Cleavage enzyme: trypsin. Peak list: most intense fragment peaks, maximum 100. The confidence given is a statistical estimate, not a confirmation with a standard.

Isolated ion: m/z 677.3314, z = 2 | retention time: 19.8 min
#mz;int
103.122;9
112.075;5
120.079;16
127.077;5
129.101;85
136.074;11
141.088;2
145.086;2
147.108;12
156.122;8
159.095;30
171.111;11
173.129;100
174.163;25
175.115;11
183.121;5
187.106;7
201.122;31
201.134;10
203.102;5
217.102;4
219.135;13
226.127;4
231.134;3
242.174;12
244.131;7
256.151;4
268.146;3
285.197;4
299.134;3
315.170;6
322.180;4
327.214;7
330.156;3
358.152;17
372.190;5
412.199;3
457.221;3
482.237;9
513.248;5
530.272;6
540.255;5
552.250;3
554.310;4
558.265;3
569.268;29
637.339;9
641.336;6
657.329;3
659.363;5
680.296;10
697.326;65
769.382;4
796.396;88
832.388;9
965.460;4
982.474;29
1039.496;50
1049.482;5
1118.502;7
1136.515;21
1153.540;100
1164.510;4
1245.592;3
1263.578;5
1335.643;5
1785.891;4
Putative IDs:
#1 TVNGWVQSYGSR (prob. 0.99)
Mods: none; Elemental formula: C59H88N18O19; Calculated mass: 1352.6473 Da; Precursor error: +0.7 ppm; Explained intensity: 59%; Backbone bonds with an ion: 7 of 11; Neutral mass: 1352.648 Da; Cleavage: one end was not made by the enzyme
Marked peaks:
482.237: y4
569.268: y5
697.326: y6
796.396: y7
982.474: y8
1039.496: y9
1153.540: y10
201.122: b2
315.170: b3
372.190: b4
558.265: b5
657.329: b6
680.296: y6-NH3
1136.515: y10-NH3
540.255: b5-H2O
173.129: a2
530.272: a5
358.152: internal NGW
457.221: internal VNGW
136.074: immonium Y